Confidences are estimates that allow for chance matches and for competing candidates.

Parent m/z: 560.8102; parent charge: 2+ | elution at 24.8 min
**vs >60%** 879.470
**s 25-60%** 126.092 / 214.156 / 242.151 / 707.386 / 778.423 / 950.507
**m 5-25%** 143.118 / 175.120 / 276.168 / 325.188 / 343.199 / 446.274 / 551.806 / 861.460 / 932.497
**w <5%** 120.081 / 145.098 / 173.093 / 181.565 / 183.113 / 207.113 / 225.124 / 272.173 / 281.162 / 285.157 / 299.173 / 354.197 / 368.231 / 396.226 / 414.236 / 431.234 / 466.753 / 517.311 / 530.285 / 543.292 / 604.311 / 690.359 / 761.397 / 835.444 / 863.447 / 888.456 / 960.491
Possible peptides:
1) K[+42.0106]ATAFNK[+42.0106]TR 0.90
Molecular formula: C49H81N15O15
Matched intensity: 94%
Backbone bonds with an ion: 7 of 8
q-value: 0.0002
Neutral mass: 1119.606 Da
Peak annotations:
- y_1, 175.120
- y_2, 276.168
- y_3, 446.274
- y_5, 707.386
- y_5^2, 354.197
- y_6, 778.423
- y_7, 879.470
- y_8, 950.507
- b_2, 242.151
- b_3, 343.199
- b_4, 414.236
- y_5-NH3, 690.359
- y_6-NH3, 761.397
- y_7-H2O, 861.460
- y_7-H2O^2, 431.234
- y_8-H2O, 932.497
- y_8-H2O^2, 466.753
- b_2-NH3, 225.124
- b_3-H2O, 325.188
- b_4-H2O, 396.226
- b_5-H2O, 543.292
- a_1, 143.118
- a_2, 214.156
- precursor-H2O^2, 551.806
- internal AT-CO, 145.098
- internal AT, 173.093
- internal NK[+42.0106], 285.157
- immonium F, 120.081
- immonium K(ac)-NH3, 126.092

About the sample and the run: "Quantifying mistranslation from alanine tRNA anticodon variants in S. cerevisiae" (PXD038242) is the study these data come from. Sample source (organism): Saccharomyces cerevisiae. Sample conditions: material: cells; medium: medium lacking leucine and uracil. The peptides come from proteins digested with trypsin. The instrument was Orbitrap Eclipse, and the fragmentation method was HCD.